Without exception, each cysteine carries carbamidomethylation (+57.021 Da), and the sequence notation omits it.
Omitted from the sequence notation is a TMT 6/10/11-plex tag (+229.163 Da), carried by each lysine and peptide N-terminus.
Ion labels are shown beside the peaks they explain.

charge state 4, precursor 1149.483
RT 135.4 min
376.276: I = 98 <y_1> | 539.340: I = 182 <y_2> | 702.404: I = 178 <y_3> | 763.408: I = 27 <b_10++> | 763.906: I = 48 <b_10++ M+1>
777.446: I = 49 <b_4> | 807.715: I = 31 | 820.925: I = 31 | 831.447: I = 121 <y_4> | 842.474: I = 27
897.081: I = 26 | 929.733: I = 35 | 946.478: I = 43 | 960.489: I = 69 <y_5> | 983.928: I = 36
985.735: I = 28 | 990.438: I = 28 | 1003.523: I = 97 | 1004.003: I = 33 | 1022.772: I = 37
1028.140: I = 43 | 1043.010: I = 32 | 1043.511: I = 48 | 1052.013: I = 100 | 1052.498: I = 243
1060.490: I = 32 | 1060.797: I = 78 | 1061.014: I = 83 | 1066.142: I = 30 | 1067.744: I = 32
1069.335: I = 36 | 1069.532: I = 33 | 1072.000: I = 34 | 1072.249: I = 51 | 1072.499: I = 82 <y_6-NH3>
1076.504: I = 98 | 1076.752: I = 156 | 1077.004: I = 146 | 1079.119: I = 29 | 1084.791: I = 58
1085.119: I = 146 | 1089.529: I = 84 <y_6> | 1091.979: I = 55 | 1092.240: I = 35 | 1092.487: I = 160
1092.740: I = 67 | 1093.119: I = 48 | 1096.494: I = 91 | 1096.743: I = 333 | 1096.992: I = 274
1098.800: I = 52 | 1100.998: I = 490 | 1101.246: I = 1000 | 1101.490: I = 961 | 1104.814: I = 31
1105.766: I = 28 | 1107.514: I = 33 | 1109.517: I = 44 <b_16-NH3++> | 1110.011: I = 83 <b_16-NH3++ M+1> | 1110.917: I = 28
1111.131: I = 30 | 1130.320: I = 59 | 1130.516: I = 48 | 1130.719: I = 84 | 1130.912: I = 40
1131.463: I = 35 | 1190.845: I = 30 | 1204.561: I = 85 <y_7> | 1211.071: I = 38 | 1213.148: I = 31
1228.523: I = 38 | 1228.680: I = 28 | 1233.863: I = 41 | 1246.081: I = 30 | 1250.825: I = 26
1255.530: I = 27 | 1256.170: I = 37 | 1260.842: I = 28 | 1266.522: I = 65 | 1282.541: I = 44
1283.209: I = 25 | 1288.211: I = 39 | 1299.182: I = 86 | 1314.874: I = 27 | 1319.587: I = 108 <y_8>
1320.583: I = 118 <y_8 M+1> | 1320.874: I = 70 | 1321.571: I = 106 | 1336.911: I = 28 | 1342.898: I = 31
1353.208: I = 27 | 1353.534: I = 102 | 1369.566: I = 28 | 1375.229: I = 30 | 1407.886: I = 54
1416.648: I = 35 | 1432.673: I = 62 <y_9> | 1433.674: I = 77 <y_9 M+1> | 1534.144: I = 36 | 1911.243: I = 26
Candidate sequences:
1. IYRDFPYQNVNNHNDDANS(ph)S(ph)ES(ph)IIDDEEEYYK	more likely than not

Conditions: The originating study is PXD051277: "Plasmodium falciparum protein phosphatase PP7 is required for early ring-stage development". The analysed material came from Plasmodium falciparum 3D7. Sample conditions: strain: 3D7 DiCre PP7-HA:loxP; material: schizonts (saponin-lysed parasite pellet); medium: RPMI 1640 with Albumax II in human erythrocytes; extract: SMOAC phosphopeptide enrichment, basic reversed-phase fractionation; tmt channels: vehicle (DMSO) vs rapamycin-induced PP7 disruption, 5 each; fraction: fraction 4. Proteolysis was carried out with trypsin. For these measurements the instrument was Orbitrap Eclipse and fragmentation was done by CID.